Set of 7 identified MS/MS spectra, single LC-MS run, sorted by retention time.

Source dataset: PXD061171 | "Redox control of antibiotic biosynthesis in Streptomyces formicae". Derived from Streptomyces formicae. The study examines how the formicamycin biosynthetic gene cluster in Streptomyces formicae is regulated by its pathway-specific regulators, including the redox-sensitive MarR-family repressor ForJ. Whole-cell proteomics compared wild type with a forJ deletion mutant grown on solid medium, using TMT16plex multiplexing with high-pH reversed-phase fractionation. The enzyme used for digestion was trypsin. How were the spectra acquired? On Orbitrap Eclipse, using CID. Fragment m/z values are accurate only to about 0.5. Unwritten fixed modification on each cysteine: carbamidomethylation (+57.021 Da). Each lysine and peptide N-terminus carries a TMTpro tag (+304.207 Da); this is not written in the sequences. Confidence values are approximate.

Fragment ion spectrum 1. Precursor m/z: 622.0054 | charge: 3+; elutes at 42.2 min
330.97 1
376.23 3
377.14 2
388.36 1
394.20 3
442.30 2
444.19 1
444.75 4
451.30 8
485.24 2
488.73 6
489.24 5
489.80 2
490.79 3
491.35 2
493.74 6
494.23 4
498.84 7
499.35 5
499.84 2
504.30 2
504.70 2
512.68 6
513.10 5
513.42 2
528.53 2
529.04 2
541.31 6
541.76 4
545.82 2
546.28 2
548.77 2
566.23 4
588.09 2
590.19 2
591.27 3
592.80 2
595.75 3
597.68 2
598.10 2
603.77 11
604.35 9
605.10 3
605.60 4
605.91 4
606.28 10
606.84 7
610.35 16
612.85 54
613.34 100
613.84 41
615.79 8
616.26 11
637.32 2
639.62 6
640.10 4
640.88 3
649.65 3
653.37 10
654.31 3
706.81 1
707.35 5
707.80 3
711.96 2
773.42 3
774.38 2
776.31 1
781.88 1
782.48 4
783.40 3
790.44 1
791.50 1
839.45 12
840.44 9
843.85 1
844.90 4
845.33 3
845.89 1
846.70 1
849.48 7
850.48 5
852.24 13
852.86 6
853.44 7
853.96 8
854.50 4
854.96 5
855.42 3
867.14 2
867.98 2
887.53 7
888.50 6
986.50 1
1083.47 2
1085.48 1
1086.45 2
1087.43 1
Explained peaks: {"y1+ +K": 451.30, "y2+ +D": 566.23, "y3+ +S": 653.37, "y4+ +E": 782.48, "y5+ +G": 839.45, "y7++ +NH": 545.82, "b1+ +H": 442.30, "b4+ +AFI": 773.42, "b5+ +N": 887.53, "b8++ +HGE": 606.28, "y3+ isotope": 654.31}
Best match: HAFINHGESDK as its M+1 isotope
Confidence: good, 90%
Alternatives: none close
Formula: C70[13C]14H129N19[15N]4O24; Explained intensity: 12%; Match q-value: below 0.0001; From protein: Putative integral membrane protein (KY5_2710, A0A291Q851); Organism: Streptomyces formicae

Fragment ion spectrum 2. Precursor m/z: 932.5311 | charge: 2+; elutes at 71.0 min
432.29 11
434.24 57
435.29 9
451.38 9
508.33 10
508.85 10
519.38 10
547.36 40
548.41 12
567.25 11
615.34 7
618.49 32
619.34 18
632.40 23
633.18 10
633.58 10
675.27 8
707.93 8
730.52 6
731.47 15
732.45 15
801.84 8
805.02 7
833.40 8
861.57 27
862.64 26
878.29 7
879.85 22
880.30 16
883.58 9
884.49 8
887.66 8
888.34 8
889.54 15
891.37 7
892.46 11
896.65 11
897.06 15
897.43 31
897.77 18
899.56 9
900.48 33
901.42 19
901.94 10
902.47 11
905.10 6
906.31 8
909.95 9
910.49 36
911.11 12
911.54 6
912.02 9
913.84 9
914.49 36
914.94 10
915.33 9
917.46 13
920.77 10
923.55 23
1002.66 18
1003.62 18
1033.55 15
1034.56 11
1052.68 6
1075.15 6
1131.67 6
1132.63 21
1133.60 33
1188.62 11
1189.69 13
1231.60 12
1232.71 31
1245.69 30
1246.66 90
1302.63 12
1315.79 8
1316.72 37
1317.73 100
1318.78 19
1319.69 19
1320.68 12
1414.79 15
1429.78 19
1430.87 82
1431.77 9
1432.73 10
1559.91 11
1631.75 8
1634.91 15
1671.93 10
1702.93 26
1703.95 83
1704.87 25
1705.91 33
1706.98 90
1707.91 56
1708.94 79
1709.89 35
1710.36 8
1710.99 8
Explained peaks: {"y4+": 432.29, "y6+ +TV": 632.40, "y7+ +V": 731.47, "y9++ +AV": 451.38, "y10+ +T": 1002.66, "y11+ +E": 1131.67, "y12+ +G": 1188.62, "y13+ +G": 1245.69, "y14+ +A": 1316.72, "y15+ +I": 1429.78, "b1+ +E": 434.24, "b2+ +I": 547.36, "b3+ +A": 618.49, "b4+ +G": 675.27, "b5+ +G": 732.45, "b6+ +E": 861.57, "b8+ +TA": 1033.55, "b9+ +V": 1132.63, "b10+ +V": 1231.60, "y6-NH3+": 615.34, "y9-H2O+": 883.58, "a2+": 519.38, "a6+": 833.40, "b1+ isotope": 435.29, "b2+ isotope": 548.41, "b8+ isotope": 1034.56}
Best match: EIAGGETAVVTVGSIR as its M+1 isotope
Confidence: firm, 99%
Alternatives: none close
Formula: C74[13C]7H140N20[15N]2O27; Explained intensity: 23%; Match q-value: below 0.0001; From protein: N-acetyl-L,L-diaminopimelate deacetylase (KY5_6080, A0A291QHR9); Organism: Streptomyces formicae

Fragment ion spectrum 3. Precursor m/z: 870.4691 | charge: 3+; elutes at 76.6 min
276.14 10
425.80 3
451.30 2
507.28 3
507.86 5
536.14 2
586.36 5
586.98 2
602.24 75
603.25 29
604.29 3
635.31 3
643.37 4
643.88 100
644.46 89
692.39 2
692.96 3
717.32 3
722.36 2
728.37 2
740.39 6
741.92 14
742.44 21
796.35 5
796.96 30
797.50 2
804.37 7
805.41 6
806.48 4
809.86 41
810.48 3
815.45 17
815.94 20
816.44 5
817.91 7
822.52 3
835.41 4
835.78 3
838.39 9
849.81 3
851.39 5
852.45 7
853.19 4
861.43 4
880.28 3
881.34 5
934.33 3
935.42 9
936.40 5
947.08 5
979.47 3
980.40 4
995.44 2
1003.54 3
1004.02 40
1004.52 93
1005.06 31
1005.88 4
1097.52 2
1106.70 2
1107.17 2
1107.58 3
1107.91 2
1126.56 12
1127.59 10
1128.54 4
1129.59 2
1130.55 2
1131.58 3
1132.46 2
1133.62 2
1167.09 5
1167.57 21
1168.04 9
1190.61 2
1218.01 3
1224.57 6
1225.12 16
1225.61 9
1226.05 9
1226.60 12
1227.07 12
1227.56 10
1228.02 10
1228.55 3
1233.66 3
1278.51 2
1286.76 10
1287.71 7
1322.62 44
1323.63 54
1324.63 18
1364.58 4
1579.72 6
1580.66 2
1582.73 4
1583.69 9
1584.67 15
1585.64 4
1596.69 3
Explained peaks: {"y2+ +TR": 276.14, "y5+ +PND": 602.24, "y6+ +D": 717.32, "y7+ +Y": 880.28, "y8+ +V": 979.47, "y9+ +F": 1126.56, "y10+ +V": 1225.61, "y11+ +P": 1322.62, "b2++ +KL": 425.80, "b3++ +Y": 507.28, "b5++ +GT": 586.36, "b6+ +D": 1286.76, "b6++": 643.88, "b7++ +P": 692.39, "b8++ +V": 742.44, "b9++ +F": 815.94, "b12++ +VYD": 1004.52, "b15++ +PND": 1167.57, "a2+": 822.52, "y5+ isotope": 603.25, "y9+ isotope": 1127.59, "b6+ isotope": 1287.71}
Best match: KLYGTDPVFVYDPNDTR as its M+1 isotope
Confidence: firm, 99%
Alternatives: none close
Formula: C107[13C]14H184N24[15N]4O35; Explained intensity: 42%; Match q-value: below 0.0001; From protein: Kinase protein (KY5_6289, A0A291QIF5); Organism: Streptomyces formicae

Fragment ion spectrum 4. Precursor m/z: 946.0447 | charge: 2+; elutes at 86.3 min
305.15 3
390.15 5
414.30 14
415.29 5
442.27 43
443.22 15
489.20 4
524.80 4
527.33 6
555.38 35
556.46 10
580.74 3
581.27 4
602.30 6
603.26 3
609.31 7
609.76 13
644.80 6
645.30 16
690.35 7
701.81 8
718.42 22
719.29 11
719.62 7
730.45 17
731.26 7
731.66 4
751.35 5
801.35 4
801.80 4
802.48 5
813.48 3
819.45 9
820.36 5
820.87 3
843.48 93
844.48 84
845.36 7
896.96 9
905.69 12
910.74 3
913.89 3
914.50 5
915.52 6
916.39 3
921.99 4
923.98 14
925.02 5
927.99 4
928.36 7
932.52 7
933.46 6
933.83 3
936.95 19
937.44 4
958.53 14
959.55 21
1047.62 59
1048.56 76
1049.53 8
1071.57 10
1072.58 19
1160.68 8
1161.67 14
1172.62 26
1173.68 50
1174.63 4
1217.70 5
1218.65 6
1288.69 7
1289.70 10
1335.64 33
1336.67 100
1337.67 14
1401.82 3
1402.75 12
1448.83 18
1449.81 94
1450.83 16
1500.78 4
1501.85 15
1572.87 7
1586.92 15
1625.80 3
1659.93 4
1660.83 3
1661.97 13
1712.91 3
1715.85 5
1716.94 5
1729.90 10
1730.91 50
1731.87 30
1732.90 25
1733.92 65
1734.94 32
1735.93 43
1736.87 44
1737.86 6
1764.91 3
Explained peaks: {"y4+": 390.15, "y5+ +V": 489.20, "y6+ +L": 602.30, "y8+ +GA": 730.45, "y9+ +L": 843.48, "y10+ +D": 958.53, "y11+ +L": 1071.57, "y12+ +T": 1172.62, "y13+ +Y": 1335.64, "y14+ +L": 1448.83, "b1+ +H": 442.27, "b2+ +L": 555.38, "b3+ +Y": 718.42, "b4+ +T": 819.45, "b5+ +L": 932.52, "b6+ +D": 1047.62, "b7+ +L": 1160.68, "b8+ +G": 1217.70, "b9+ +A": 1288.69, "b10+ +L": 1401.82, "b11+ +V": 1500.78, "b14+ +AGS": 1715.85, "b4-NH3+": 802.48, "b5-H2O+": 914.50, "b5-NH3+": 915.52, "a1+": 414.30, "a2+": 527.33, "a3+": 690.35, "b1+ isotope": 443.22, "b2+ isotope": 556.46, "b3+ isotope": 719.29, "y8+ isotope": 731.26, "b4+ isotope": 820.36, "b5-NH3+ isotope": 916.39, "b14+ isotope": 1716.94}
Best match: HLYTLDLGALVAGSR as its M+1 isotope
Confidence: firm, 99%
Alternatives: none close
Formula: C79[13C]7H141N21[15N]2O24; Explained intensity: 33%; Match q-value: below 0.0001

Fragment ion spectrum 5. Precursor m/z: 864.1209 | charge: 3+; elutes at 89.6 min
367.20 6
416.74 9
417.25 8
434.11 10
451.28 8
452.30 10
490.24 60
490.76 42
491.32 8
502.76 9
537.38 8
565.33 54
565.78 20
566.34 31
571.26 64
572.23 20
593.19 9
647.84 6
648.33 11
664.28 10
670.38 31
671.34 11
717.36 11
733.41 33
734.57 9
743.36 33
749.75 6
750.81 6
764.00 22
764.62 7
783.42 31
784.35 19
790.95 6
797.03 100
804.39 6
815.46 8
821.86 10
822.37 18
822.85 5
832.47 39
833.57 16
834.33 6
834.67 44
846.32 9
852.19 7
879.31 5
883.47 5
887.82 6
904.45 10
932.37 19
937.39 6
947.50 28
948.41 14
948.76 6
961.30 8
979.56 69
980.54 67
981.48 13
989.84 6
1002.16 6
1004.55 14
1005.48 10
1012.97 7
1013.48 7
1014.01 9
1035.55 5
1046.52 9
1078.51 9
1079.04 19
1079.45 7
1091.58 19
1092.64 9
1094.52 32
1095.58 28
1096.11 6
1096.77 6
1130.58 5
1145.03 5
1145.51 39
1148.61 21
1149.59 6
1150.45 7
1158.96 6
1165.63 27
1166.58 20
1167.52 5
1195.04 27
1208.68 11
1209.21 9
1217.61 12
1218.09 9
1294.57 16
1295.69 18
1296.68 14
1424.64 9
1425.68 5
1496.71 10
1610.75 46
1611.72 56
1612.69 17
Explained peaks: {"y3+ +CVR": 434.11, "y4+ +H": 571.26, "y5+ +V": 670.38, "y6+ +L": 783.42, "y8+ +PV": 979.56, "y8++": 490.24, "y9+ +D": 1094.52, "y10+ +A": 1165.63, "y11+ +E": 1294.57, "y11++": 647.84, "y13++ +GF": 749.75, "y15++ +GS": 822.37, "y16++ +D": 879.31, "y19++ +PAV": 1012.97, "b1+ +F": 452.30, "b2+ +L": 565.33, "b4+ +PA": 733.41, "b5+ +V": 832.47, "b5++": 416.74, "b6+ +D": 947.50, "b7+ +G": 1004.55, "b8+ +S": 1091.58, "b9+ +G": 1148.61, "b10+ +F": 1295.69, "b13+ +EAD": 1610.75, "b15++ +PV": 904.45, "b18++ +LVH": 1079.04, "b9-H2O+": 1130.58, "b13-H2O++": 797.03, "a2+": 537.38, "b11+ or y12-NH3+": 1424.64, "y4+ isotope": 572.23, "y5+ isotope": 671.34, "b4+ isotope": 734.57, "y6+ isotope": 784.35, "b5+ isotope": 833.57, "b6+ isotope": 948.41, "b7+ isotope": 1005.48, "b8+ isotope": 1092.64, "y9+ isotope": 1095.58, "y10+ isotope": 1166.58, "b10+ isotope": 1296.68, "b13+ isotope": 1611.72}
Best match: FLPAVDGSGFEADPVLVHCVR as its M+1 isotope
Confidence: firm, 99%
Alternatives: none close
Formula: C111[13C]7H182N28[15N]2O33S; Explained intensity: 60%; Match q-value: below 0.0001; From protein: Acetoacetate decarboxylase (KY5_1742c, A0A291Q4Q6); Organism: Streptomyces formicae

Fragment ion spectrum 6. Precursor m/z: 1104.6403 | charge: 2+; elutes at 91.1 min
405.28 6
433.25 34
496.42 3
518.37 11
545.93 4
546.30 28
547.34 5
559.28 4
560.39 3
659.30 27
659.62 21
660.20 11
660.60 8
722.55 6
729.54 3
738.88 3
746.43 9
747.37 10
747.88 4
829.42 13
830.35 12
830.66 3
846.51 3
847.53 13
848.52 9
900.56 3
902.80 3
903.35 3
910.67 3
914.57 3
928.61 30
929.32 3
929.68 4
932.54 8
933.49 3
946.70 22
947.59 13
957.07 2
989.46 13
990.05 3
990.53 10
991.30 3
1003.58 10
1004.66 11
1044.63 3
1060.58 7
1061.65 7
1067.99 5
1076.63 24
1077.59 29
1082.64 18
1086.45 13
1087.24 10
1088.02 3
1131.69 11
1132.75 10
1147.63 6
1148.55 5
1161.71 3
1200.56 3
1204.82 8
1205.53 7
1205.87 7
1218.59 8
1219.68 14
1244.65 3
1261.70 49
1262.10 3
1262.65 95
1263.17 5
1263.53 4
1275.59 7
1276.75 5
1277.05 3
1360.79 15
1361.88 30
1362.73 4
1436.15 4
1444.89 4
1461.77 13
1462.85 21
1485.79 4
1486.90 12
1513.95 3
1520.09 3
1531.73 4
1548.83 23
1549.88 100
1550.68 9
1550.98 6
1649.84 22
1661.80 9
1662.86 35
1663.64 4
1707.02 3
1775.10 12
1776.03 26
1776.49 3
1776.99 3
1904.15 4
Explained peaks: {"y5+": 559.28, "y8+ +PLY": 932.54, "y9+ +G": 989.46, "y10+ +S": 1076.63, "y11+ +A": 1147.63, "y12+ +G": 1204.82, "y13+ +G": 1261.70, "y14+ +V": 1360.79, "y15+ +T": 1461.77, "y16+ +S": 1548.83, "y17+ +I": 1661.80, "y18+ +L": 1775.10, "b1+ +Q": 433.25, "b2+ +L": 546.30, "b3+ +I": 659.30, "b4+ +S": 746.43, "b5+ +T": 847.53, "b6+ +V": 946.70, "b7+ +G": 1003.58, "b8+ +G": 1060.58, "b9+ +A": 1131.69, "b10+ +S": 1218.59, "b11+ +G": 1275.59, "b13+ +PL": 1485.79, "y8-H2O+": 914.57, "y13-NH3+": 1244.65, "y16-NH3+": 1531.73, "b4-NH3+": 729.54, "b5-H2O+": 829.42, "b6-H2O+": 928.61, "a1+": 405.28, "a2+": 518.37, "b2+ isotope": 547.34, "y8+ isotope": 933.49, "b6+ isotope": 947.59, "b11+ isotope": 1276.75}
Best match: QLISTVGGASGPLYGTLLR as its M+1 isotope
Confidence: firm, 99%
Alternatives: none close
Formula: C93[13C]7H168N24[15N]2O29; Explained intensity: 40%; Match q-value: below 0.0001; From protein: Phosphoenolpyruvate-dihydroxyacetone phosphotransferase, ADP-binding subunit DhaL (KY5_0812, A0A291Q251); Organism: Streptomyces formicae

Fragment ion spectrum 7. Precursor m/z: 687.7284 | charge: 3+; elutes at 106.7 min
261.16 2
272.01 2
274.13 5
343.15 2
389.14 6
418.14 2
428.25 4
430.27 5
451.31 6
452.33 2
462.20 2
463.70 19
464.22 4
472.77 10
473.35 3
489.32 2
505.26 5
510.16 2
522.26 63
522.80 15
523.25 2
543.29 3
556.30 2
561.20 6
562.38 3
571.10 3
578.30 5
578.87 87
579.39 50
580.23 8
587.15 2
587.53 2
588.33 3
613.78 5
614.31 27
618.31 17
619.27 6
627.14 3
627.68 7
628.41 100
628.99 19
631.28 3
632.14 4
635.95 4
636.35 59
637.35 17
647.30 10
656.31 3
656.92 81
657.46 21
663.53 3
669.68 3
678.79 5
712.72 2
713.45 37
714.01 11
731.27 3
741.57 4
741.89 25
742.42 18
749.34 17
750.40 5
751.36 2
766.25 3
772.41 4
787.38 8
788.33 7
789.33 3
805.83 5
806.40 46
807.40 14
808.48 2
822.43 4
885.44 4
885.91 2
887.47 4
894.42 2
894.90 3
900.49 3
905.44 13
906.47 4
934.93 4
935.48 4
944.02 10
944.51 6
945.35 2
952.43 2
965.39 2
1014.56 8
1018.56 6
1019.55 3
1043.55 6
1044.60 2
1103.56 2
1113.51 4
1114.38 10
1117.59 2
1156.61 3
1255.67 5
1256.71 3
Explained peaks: {"y2+ +VR": 274.13, "y3+ +D": 389.14, "y5+ +GW[Trp->Kynurenin]": 636.35, "y6+ +L": 749.34, "y7+ +G": 806.40, "y8+ +V": 905.44, "y9+ +L": 1018.56, "y10+ +V": 1117.59, "b2+ +EA": 505.26, "b5+ +PGL": 772.41, "b7+ +TA": 944.51, "b7++": 472.77, "b8+ +V": 1043.55, "b8++": 522.26, "b9+ +L": 1156.61, "b9++": 578.87, "b10+ +V": 1255.67, "b10++": 628.41, "b11++ +G": 656.92, "b12++ +L": 713.45, "b13++ +G": 741.89, "b15++ +W[Trp->Kynurenin]D": 894.42, "b16++ +V": 944.02, "y5-H2O+": 618.31, "y8-H2O+": 887.47, "y5+ isotope": 637.35, "y6+ isotope": 750.40, "y7+ isotope": 807.40, "y8+ isotope": 906.47, "b7+ isotope": 945.35, "y9+ isotope": 1019.55, "b8+ isotope": 1044.60, "b10+ isotope": 1256.71}
Best match: EAPGLTAVLVGLGW[Trp->Kynurenin]DVR
Confidence: good, 90%
Alternatives: none close
Formula: C87[13C]7H154N22[15N]2O27; Explained intensity: 63%; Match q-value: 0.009